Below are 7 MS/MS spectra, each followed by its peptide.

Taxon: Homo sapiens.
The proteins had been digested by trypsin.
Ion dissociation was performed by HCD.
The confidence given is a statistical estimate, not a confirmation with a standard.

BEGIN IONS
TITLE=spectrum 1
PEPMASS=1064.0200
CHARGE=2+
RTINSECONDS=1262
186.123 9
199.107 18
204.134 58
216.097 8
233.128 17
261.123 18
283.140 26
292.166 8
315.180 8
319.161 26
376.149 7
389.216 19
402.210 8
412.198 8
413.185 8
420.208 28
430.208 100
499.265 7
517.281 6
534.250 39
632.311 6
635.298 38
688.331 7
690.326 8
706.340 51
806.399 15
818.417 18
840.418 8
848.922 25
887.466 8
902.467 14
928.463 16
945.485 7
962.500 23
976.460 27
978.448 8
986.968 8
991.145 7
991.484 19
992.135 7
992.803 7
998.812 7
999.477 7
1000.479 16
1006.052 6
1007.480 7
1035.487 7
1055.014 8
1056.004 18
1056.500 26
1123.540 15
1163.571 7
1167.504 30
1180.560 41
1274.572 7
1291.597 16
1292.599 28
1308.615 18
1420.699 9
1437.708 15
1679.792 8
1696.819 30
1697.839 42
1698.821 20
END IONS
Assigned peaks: {"y2": 204.134, "y3": 319.161, "y4": 420.208, "y5": 534.250, "y6": 635.298, "y7": 706.340, "y10": 976.460, "y11": 1123.540, "y12": 1180.560, "y13": 1308.615, "y16": 1696.819, "y16^2": 848.922, "y18^2": 999.477, "b2": 315.180, "b3": 430.208, "b5": 690.326, "b6": 818.417, "b12": 1420.699, "y2-H2O": 186.123, "y7-H2O": 688.331, "y13-NH3": 1291.597, "y16-NH3": 1679.792, "b3-H2O": 412.198, "b3-NH3": 413.185, "b7-H2O": 928.463, "a3": 402.210, "parent-NH3^2": 1055.014, "internal-TN": 216.097, "internal-PY-CO": 233.128, "internal-PY": 261.123, "internal-YK": 292.166, "internal-DPY": 376.149, "internal-PYK": 389.216, "y13-NH3 iso1": 1292.599}
Suggested sequence: KWDPYKQGFGNVATNTDGK as its M+1 isotope (prob. 90%)
Calculated monoisotopic mass: 2125.0229 Da | Intensity explained: 65% | Cleavages seen: 14 of 18 | From protein: Fibrinogen beta chain (FGB, P02675) | Taxon: Homo sapiens

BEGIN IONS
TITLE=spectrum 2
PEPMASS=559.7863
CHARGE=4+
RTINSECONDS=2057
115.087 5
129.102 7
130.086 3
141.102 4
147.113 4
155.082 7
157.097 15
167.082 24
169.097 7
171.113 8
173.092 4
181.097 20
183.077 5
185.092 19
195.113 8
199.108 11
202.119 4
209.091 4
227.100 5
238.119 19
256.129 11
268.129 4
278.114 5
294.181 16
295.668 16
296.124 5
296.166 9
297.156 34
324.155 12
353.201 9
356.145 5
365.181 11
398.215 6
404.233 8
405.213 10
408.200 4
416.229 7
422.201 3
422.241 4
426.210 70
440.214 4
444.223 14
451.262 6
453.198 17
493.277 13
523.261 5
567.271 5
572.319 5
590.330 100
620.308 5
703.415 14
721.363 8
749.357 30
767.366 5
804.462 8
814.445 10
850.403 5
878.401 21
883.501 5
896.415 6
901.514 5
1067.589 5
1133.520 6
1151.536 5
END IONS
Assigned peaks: {"y1": 147.113, "y2": 294.181, "y3": 422.241, "y4": 493.277, "y5": 590.330, "y5^2": 295.668, "y6": 703.415, "y7": 804.462, "y8": 901.514, "y8^2": 451.262, "b4": 444.223, "b7": 767.366, "b8": 896.415, "b11": 1151.536, "y1-H2O": 129.102, "y1-NH3": 130.086, "y3-H2O": 404.233, "y3-NH3": 405.213, "y8-H2O": 883.501, "y10-H2O": 1067.589, "b2-H2O": 183.077, "b4-H2O": 426.210, "b5-H2O": 523.261, "b7-H2O": 749.357, "b8-H2O": 878.401, "b11-H2O": 1133.520, "b11-H2O^2": 567.271, "a2": 173.092, "a4": 416.229, "internal-AP-CO": 141.102, "internal-PS-CO": 157.097, "internal-PS-H2O": 167.082, "internal-AP": 169.097, "internal-PT-CO": 171.113, "internal-PT-H2O": 181.097, "internal-PS": 185.092, "internal-PP": 195.113, "internal-PT": 199.108, "internal-PSA-H2O": 238.119, "internal-PSA": 256.129, "internal-PAQ": 297.156, "internal-PPE": 324.155, "internal-PEE": 356.145, "internal-PSAPS": 440.214, "internal-PPEE": 453.198}
Suggested sequence: EASRPPEEPSAPSPTLPAQFK (prob. 99%)
Calculated monoisotopic mass: 2235.1172 Da | Intensity explained: 85% | Cleavages seen: 12 of 20 | From protein: Negative elongation factor A (NELFA, Q9H3P2) | Taxon: Homo sapiens

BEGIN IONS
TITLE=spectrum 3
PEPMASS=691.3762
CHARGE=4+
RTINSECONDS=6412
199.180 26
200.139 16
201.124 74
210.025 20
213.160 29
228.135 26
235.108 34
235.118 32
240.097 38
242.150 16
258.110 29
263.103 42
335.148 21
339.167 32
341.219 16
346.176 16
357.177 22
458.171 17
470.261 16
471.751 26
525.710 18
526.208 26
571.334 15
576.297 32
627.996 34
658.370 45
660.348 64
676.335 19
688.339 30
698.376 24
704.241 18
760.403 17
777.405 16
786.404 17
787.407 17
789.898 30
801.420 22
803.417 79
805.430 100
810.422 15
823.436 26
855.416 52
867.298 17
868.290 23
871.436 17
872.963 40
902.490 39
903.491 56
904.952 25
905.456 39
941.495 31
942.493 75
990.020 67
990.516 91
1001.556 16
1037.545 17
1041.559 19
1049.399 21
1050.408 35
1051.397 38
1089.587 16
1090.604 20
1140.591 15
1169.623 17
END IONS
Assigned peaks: {"y4": 571.334, "y5": 658.370, "y6": 805.430, "y7": 942.493, "y7^2": 471.751, "y8": 1041.559, "y9": 1169.623, "y13^2": 823.436, "y14^2": 872.963, "y15^2": 941.495, "y15^3": 627.996, "y16^2": 990.020, "y16^3": 660.348, "b2": 201.124, "y17-H2O^2": 1037.545, "internal-EQV-H2O": 339.167, "internal-QVL": 341.219, "internal-EQV": 357.177, "internal-LEQV": 470.261, "y16^2 iso1": 990.516}
Suggested sequence: SLEQVLLPHVDTFLQVHFSPIWR as its M+1 isotope (prob. 90%)
Calculated monoisotopic mass: 2760.4752 Da | Intensity explained: 41% | Cleavages seen: 11 of 22 | From protein: Multimerin-2 (MMRN2, Q9H8L6) | Taxon: Homo sapiens

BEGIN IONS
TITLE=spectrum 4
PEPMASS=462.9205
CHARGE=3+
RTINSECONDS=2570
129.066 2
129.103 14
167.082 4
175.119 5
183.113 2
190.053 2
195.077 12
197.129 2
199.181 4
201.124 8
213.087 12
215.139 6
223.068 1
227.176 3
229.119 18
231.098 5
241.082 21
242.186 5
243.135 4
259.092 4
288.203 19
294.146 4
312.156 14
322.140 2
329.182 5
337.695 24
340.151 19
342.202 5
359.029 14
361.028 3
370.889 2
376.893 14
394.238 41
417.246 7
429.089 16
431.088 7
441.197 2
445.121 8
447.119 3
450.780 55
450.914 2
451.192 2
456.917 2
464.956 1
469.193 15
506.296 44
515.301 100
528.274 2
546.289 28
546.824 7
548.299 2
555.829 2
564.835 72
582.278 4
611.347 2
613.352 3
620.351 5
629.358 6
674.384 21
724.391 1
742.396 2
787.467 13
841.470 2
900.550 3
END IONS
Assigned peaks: {"y1": 175.119, "y2": 288.203, "y3": 417.246, "y4": 546.289, "y5": 674.384, "y5^2": 337.695, "y6": 787.467, "y6^2": 394.238, "y7": 900.550, "y7^2": 450.780, "y8^2": 515.301, "y9^2": 564.835, "y9^3": 376.893, "y10^2": 629.358, "b2": 259.092, "b7": 841.470, "y4-H2O": 528.274, "y5-NH3^2": 329.182, "y8-H2O^2": 506.296, "y9-H2O^2": 555.829, "y10-H2O^2": 620.351, "b2-H2O": 241.082, "b3-H2O": 340.151, "b4-H2O": 469.193, "b5-H2O": 582.278, "a2": 231.098, "parent-H2O^3": 456.917, "internal-IL-CO": 199.181, "internal-EV-CO": 201.124, "internal-EI-CO": 215.139, "internal-IL": 227.176, "internal-EV": 229.119, "internal-LK": 242.186, "internal-EI": 243.135, "internal-VEI": 342.202}
Suggested sequence: EEVEILKEQ(deam)IR (prob. 99%)
Calculated monoisotopic mass: 1385.7402 Da | Intensity explained: 80% | Cleavages seen: 10 of 10 | From protein: TSC22 domain family protein 3 (TSC22D3, Q99576) | Taxon: Homo sapiens

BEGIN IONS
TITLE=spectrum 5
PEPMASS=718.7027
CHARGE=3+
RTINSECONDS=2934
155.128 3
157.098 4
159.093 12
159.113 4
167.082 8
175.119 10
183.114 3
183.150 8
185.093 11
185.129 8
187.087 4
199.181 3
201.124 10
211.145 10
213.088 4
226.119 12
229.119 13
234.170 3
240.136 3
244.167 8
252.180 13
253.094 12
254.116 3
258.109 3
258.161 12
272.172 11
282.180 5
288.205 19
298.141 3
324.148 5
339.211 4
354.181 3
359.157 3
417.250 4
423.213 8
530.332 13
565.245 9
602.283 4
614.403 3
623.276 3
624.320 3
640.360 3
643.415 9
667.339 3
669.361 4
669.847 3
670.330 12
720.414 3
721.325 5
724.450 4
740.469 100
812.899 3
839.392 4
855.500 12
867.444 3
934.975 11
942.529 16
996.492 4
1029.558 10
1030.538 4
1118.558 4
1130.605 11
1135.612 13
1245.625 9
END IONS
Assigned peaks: {"y1": 175.119, "y2": 288.205, "y3": 417.250, "y4": 530.332, "y5": 643.415, "y6": 740.469, "y7": 855.500, "y8": 942.529, "y9": 1029.558, "y10": 1130.605, "y11": 1245.625, "y16^2": 934.975, "b3": 423.213, "b14^2": 812.899, "a2": 258.161, "internal-PL-CO": 183.150, "internal-DP-CO": 185.093, "internal-PL": 211.145, "internal-DP": 213.088, "internal-HD": 253.094, "internal-WH": 324.148, "internal-DKD": 359.157, "immonium W": 159.093}
Suggested sequence: VWHDKDKDTSSDPLLELR (prob. 99%)
Calculated monoisotopic mass: 2153.0753 Da | Intensity explained: 59% | Cleavages seen: 13 of 17 | From protein: WD repeat-containing protein 74 (WDR74, Q6RFH5) | Taxon: Homo sapiens

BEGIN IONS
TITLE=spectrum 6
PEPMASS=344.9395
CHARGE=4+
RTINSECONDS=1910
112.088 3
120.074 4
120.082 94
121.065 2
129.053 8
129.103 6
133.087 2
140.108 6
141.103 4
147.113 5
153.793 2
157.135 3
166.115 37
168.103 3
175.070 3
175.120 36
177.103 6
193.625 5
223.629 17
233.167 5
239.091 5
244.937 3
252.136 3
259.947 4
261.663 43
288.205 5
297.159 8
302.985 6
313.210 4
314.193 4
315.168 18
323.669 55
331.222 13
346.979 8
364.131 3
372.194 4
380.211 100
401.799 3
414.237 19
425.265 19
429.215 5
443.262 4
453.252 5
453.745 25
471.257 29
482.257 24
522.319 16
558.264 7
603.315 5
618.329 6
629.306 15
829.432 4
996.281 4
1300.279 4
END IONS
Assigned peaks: {"y1": 175.120, "y2": 331.222, "y2^2": 166.115, "y3^2": 223.629, "y5^2": 323.669, "y6^2": 380.211, "y7^2": 453.745, "y8^2": 482.257, "b3": 315.168, "b4": 414.237, "b5": 471.257, "b6": 618.329, "y2-H2O": 313.210, "y2-NH3": 314.193, "y4-NH3": 558.264, "y5-NH3": 629.306, "b3-H2O": 297.159, "b5-H2O": 453.252, "a5": 443.262, "immonium R-NH3": 112.088, "immonium F": 120.082}
Suggested sequence: KGEVGFLAEDRR (prob. 99%)
Calculated monoisotopic mass: 1375.7208 Da | Intensity explained: 71% | Cleavages seen: 8 of 11 | From protein: DNA-binding protein SMUBP-2 (IGHMBP2, P38935) | Taxon: Homo sapiens

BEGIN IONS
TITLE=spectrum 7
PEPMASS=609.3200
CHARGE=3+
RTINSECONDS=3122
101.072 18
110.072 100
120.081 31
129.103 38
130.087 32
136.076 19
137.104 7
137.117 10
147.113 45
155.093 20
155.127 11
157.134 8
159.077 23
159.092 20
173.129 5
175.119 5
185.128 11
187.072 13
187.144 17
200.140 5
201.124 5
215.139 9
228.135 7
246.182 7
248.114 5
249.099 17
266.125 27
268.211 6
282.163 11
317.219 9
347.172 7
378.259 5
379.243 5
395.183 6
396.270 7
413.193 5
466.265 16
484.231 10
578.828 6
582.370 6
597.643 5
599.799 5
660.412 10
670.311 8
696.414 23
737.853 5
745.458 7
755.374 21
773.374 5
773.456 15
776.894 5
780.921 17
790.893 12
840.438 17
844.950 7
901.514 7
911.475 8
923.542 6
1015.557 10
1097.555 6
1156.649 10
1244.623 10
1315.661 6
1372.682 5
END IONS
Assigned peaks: {"y1": 147.113, "y2": 246.182, "y3": 317.219, "y10": 1156.649, "y10^2": 578.828, "y13^2": 780.921, "y14^2": 844.950, "b2": 266.125, "b3": 413.193, "b4": 484.231, "b5": 670.311, "b9^2": 599.799, "b12^2": 755.374, "b13^2": 790.893, "y1-H2O": 129.103, "y1-NH3": 130.087, "b2-H2O": 248.114, "b2-NH3": 249.099, "b3-H2O": 395.183, "internal-DA-CO": 159.077, "internal-DA": 187.072, "internal-QFA": 347.172, "immonium Q": 101.072, "immonium H": 110.072, "immonium F": 120.081, "immonium W": 159.092}
Suggested sequence: HQFAWPFRQPVDAVK (prob. 99%)
Calculated monoisotopic mass: 1824.9424 Da | Intensity explained: 59% | Cleavages seen: 9 of 14 | From protein: Bromodomain-containing protein 2 (BRD2, P25440) | Taxon: Homo sapiens